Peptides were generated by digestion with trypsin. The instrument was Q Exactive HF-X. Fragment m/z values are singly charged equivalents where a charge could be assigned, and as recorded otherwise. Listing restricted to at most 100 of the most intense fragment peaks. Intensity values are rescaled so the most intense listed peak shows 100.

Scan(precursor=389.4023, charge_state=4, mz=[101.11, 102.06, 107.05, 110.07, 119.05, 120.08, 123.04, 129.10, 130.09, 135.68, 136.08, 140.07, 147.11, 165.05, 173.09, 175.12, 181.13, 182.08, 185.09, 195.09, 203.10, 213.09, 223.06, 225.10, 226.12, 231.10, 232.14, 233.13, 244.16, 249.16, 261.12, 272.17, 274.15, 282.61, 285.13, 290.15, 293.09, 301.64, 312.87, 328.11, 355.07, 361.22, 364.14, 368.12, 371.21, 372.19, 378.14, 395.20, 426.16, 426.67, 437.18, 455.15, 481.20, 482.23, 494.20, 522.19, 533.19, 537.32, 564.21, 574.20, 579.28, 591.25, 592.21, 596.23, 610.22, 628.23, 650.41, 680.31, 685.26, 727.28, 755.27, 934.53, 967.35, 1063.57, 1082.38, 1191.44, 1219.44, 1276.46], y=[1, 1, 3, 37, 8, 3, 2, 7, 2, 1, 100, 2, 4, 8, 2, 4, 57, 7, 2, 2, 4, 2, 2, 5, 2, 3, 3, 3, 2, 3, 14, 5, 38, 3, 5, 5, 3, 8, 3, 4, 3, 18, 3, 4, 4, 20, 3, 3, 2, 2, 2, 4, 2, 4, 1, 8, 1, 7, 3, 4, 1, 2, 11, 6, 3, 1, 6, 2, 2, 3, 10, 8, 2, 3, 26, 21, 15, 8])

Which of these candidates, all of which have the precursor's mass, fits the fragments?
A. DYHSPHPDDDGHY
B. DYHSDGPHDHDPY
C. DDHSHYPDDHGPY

C, that is, DDHSHYPDDHGPY. Per candidate, the matched b and y ions number 1 for A, 3 for B and 13 for C.

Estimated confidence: 99%
Peak assignments: H immonium 110.07, Y immonium 136.08, y1 182.08, internal PD-CO 185.09, internal HG 195.09, internal PD 213.09, internal HS 225.10, y2-H2O 261.12, internal PDD 328.11, b3 368.12, b6 2+ 378.14, b11 3+ 426.16, b7 2+ 426.67, b4 455.15, internal PDDHG 522.19, a5 564.21, b5-H2O 574.20, b5 592.21, b10 2+ 610.22, y6-H2O 685.26, a6 727.28, b6 755.27, b8 967.35, b9 1082.38, a10 1191.44, b10 1219.44, b11 1276.46